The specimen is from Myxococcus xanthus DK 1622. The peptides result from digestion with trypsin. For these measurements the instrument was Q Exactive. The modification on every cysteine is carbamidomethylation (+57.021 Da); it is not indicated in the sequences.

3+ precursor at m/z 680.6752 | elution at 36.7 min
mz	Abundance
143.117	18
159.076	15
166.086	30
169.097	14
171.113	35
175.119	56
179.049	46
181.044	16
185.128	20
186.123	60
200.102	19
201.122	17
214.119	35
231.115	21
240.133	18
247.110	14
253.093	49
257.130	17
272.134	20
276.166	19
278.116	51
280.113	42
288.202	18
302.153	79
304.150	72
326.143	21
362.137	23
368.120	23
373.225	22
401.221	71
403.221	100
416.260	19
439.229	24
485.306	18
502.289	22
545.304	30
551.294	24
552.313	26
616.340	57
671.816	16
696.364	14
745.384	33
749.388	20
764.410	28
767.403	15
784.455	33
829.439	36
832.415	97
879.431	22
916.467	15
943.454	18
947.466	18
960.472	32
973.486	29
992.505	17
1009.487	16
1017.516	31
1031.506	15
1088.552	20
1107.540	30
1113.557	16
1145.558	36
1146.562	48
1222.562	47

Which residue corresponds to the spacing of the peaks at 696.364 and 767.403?
The peaks are 71.039 apart, matching alanine (A) with residue mass 71.037.

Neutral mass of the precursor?
2039.004 Da. Working: subtract the proton mass 1.00728 from the m/z, then multiply by 3.

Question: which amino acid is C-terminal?
Arginine (R).

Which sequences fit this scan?
TSHLLGSAQGGAQSEAEQLR [confident, 99%]

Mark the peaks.
832.415  y7
616.340  y5
175.119  y1
1145.558  y11
745.384  y6
960.472  y8
545.304  y4
552.313  b5
439.229  b4
326.143  b3
749.388  b8-18
416.260  y3
943.454  y8-17
288.202  y2
767.403  b8
1031.506  y9
696.364  b7
Likely co-fragmented peptide: NVETSPIDTVER (2+, m/z 680.34): b2 214.119, y7 829.439, y8 916.467, y9 1017.516, y10 1146.562